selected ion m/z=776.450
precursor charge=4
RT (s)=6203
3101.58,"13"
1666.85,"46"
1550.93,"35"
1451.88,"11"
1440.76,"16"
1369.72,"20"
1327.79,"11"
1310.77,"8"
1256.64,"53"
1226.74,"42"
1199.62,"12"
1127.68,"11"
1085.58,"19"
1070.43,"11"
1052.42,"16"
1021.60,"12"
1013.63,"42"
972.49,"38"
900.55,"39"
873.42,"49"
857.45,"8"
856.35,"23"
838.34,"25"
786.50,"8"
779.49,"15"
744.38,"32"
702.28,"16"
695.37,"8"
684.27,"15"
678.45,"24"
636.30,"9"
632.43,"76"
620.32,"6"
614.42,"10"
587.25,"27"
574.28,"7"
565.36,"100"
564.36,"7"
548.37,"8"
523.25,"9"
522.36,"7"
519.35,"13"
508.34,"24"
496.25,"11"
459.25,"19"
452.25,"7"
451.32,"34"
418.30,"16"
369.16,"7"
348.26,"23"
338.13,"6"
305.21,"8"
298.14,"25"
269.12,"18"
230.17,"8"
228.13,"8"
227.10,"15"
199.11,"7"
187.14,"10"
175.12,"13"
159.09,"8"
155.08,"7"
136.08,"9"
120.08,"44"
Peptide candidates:
- [+304.2071]-ITLPGNLNVTLQVWDIGGQTIGGK[+304.2071] (99%)
Elemental formula: C128[13C]14H234N32[15N]4O40 | Calculated mass: 3101.7734 Da | Share of listed intensity explained: 45% | Cleavages seen: 15 of 23 | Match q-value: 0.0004 | Source protein: Ras-related protein Rab-28 (Rab28, P51158) | Measured neutral mass: 3101.771 Da | Residues whose order the peaks leave open: P4-G5, L11-I16, G17-Q19
Marked peaks:
- int(PG), 155.08
- immonium W, 159.09
- int(NL), 228.13
- int(PGN), 269.12
- tag ion, 305.21
- b1, 418.30
- y1, 451.32
- int(PGNLN), 496.25
- y2, 508.34
- b2, 519.35
- y3, 565.36
- b3-18, 614.42
- b3, 632.43
- y4, 678.45
- y5, 779.49
- b5, 786.50
- b6, 900.55
- b7, 1013.63
- y8, 1021.60
- b8, 1127.68
- b9, 1226.74
- b10-17, 1310.77
- b10, 1327.79
- b12-18, 1550.93

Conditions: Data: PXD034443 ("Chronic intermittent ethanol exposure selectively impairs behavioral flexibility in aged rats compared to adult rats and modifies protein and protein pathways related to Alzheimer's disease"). Taxonomy: Rattus norvegicus. Experimental condition: material: hippocampus; time: young adult (8 weeks old at start); tmt mix: ethanol gavage and water gavage rats; fraction: 20. Proteolysis was carried out with trypsin. Note that the instrument was Q Exactive HF.